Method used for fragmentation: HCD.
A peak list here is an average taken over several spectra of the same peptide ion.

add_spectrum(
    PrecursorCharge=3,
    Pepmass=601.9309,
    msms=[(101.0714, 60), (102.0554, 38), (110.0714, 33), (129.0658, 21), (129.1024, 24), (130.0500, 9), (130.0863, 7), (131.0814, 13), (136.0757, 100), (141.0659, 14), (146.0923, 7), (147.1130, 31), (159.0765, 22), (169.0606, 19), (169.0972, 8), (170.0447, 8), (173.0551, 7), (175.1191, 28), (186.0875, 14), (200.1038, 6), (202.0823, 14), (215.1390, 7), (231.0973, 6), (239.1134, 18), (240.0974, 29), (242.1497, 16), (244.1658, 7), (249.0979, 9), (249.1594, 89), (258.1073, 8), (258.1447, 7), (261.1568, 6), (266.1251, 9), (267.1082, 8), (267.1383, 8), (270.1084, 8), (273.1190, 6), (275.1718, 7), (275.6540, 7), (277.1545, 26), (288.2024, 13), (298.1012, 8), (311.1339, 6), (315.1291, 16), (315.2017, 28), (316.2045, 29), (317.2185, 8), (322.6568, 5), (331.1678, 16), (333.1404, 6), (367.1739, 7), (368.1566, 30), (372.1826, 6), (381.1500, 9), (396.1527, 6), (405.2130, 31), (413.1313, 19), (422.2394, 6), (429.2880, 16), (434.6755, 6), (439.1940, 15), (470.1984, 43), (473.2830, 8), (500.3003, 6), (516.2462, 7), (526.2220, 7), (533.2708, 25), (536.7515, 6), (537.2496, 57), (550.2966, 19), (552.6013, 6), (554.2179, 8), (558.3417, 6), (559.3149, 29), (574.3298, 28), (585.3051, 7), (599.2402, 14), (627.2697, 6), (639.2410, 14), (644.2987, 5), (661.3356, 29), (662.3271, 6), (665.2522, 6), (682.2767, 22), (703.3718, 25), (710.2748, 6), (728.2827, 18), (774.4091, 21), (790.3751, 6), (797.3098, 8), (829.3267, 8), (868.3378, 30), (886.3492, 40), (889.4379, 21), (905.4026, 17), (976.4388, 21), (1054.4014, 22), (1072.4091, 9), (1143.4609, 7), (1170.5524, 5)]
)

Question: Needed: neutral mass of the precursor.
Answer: The value is 1802.771 Da, the product of (m/z − 1.00728) and 3.

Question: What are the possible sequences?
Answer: YLQQQAGEGTEEHQDA (99%)

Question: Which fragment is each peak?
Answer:
imm. Q 101.0714
imm. E 102.0554
imm. H 110.0714
imm. Y 136.0757
internal-AGE-H2O 240.0974
a2 249.1594
internal-AGE 258.1073
b2 277.1545
y3-H2O 315.1291
y3 333.1404
internal-HQD 381.1500
internal-EEH 396.1527
b3 405.2130
y8-H2O++ 434.6755
y4 470.1984
b4-NH3 516.2462
b4 533.2708
y5 599.2402
b5-NH3 644.2987
b5 661.3356
y6-H2O 710.2748
y6 728.2827
y7 829.3267
y8-H2O 868.3378
y8 886.3492
y10-H2O 1054.4014
y10 1072.4091
y11 1143.4609

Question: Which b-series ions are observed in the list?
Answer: b2, b3, b4 and b5.

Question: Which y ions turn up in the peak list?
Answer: y3, y4, y5, y6, y7, y8, y10 and y11.